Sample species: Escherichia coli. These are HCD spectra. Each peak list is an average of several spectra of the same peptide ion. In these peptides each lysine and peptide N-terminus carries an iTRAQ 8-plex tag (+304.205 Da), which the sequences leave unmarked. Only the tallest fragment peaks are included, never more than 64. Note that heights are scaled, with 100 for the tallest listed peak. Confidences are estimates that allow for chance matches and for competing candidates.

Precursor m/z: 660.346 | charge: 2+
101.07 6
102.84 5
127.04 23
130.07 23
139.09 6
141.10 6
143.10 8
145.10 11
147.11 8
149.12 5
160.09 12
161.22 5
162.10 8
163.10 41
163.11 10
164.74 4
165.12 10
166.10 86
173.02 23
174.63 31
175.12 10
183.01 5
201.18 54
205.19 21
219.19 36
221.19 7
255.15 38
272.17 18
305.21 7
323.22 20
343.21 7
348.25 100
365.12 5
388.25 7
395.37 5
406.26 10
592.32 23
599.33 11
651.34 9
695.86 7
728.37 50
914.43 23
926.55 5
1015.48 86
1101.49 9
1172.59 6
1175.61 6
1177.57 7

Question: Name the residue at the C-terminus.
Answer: Arginine [R].

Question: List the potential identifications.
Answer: TADEQQAPR, 99%

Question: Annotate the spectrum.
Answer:
101.07  Imm-Q
175.12  y1
255.15  y2-17
272.17  y2
305.21  whole tag
343.21  y3
406.26  b1
592.32  b3
599.33  y5
651.34  parent-18^2+
728.37  y6
914.43  y8